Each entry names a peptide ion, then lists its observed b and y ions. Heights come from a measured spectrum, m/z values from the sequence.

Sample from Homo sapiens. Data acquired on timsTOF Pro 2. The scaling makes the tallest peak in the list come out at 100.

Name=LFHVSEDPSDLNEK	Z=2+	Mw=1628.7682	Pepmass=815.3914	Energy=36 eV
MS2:
390.198 66.9 [y(3)+]
398.219 72.5 [b(3)+]
497.287 100.0 [b(4)+]
503.282 69.3 [y(4)+]
584.319 78.8 [b(5)+]
713.362 29.9 [b(6)+]
802.394 64.6 [y(7)+]
828.389 43.3 [b(7)+]
1046.464 74.8 [y(9)+]
1127.500 37.0 [b(10)+]
1133.496 46.5 [y(10)+]
1232.564 40.2 [y(11)+]
1240.584 27.6 [b(11)+]

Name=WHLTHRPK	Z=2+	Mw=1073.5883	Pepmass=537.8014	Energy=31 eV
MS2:
244.166 27.2 [y(2)+]
324.146 39.3 [b(2)+]
400.267 37.2 [y(3)+]
437.230 38.3 [b(3)+]
537.326 36.9 [y(4)+]
638.373 36.5 [y(5)+]
751.457 100.0 [y(6)+]
831.437 29.7 [b(6)+]
888.516 21.4 [y(7)+]

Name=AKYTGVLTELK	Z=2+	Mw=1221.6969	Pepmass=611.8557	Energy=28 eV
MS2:
363.203 25.2 [b(3)+]
521.272 55.0 [b(5)+]
733.424 20.2 [b(7)+]
759.461 31.6 [y(7)+]
834.472 61.0 [b(8)+]
860.509 52.7 [y(8)+]
963.515 74.3 [b(9)+]
1023.572 100.0 [y(9)+]

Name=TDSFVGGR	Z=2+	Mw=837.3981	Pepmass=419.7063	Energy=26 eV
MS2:
217.082 74.4 [b(2)+]
289.162 47.7 [y(3)+]
388.230 31.3 [y(4)+]
535.299 51.8 [y(5)+]
622.331 100.0 [y(6)+]
664.294 10.3 [b(7)+]
737.358 42.0 [y(7)+]

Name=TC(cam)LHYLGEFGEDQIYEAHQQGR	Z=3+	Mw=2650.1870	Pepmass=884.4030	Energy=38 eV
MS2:
360.199 43.1 [y(3)+]
494.733 100.0 [y(8)++]
512.229 48.8 [b(4)+]
625.316 55.3 [y(5)+]
675.292 97.6 [b(5)+]
696.354 60.2 [y(6)+]
711.803 18.7 [b(12)++]
765.850 64.2 [y(13)++]
788.376 35.8 [b(6)+]
825.396 40.6 [y(7)+]
832.375 36.6 [b(14)++]
932.416 71.5 [y(16)++]
988.460 74.0 [y(8)+]
988.958 26.8 [y(17)++]
1070.490 90.2 [y(18)++]
1101.544 22.8 [y(9)+]
1121.508 27.6 [b(9)+]
1139.020 42.3 [y(19)++]

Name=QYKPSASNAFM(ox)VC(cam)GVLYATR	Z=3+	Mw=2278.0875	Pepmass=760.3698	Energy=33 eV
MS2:
276.167 65.9 [y(2)+]
347.204 52.9 [y(3)+]
470.239 81.9 [y(8)++]
474.233 56.5 [b(9)++]
510.267 15.9 [y(4)+]
547.767 56.5 [b(10)++]
593.291 84.1 [y(10)++]
621.285 100.0 [b(11)++]
623.351 52.2 [y(5)+]
666.826 42.7 [y(11)++]
670.819 84.8 [b(12)++]
675.346 50.0 [b(6)+]
750.834 62.3 [b(13)++]
779.441 48.6 [y(7)+]
828.879 56.5 [b(15)++]
876.421 77.5 [b(8)+]
885.421 72.5 [b(16)++]
930.443 30.4 [y(17)++]
939.472 51.5 [y(8)+]
947.458 42.7 [b(9)+]
966.953 37.7 [b(17)++]
1038.540 75.3 [y(9)+]
1094.526 47.8 [b(10)+]
1185.575 64.5 [y(10)+]